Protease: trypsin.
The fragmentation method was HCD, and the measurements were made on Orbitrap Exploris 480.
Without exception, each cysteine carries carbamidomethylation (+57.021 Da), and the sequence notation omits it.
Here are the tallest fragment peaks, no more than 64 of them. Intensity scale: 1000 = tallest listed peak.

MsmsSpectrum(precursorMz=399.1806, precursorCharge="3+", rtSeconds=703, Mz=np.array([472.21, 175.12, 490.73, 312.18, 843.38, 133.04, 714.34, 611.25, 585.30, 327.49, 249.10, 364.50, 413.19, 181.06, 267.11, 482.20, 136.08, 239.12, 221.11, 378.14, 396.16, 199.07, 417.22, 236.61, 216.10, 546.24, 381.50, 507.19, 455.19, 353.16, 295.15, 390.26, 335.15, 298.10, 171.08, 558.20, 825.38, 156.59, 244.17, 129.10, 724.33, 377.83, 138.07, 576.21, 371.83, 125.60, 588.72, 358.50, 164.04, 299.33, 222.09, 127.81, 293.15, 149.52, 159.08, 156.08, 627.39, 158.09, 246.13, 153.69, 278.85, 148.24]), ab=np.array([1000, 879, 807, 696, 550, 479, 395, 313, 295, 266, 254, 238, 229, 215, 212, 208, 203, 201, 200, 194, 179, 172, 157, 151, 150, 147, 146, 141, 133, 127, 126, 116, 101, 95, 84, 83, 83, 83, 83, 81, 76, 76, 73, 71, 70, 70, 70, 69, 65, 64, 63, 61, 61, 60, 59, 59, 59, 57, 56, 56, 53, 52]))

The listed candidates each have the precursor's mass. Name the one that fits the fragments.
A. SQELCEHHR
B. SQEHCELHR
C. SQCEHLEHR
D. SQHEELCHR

D; SQHEELCHR.

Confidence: 0.99
Peak annotations: 472.21 y3, 175.12 y1, 490.73 y7++, 312.18 y2, 843.38 y6, 133.04 imm. C(cam), 714.34 y5, 611.25 b5, 585.30 y4, 327.49 y7+++, 249.10 internal HE-H2O, 413.19 y6-H2O++, 267.11 internal HE, 482.20 b4, 239.12 internal HE-CO, 378.14 internal HEE-H2O, 396.16 internal HEE, 199.07 b2-NH3, 236.61 y3++, 216.10 b2, 546.24 y8-NH3++, 455.19 y3-NH3, 353.16 b3, 295.15 y2-NH3, 335.15 b3-H2O, 298.10 internal CH, 825.38 y6-H2O, 156.59 y2++, 724.33 b6, 293.15 y4++, 158.09 y1-NH3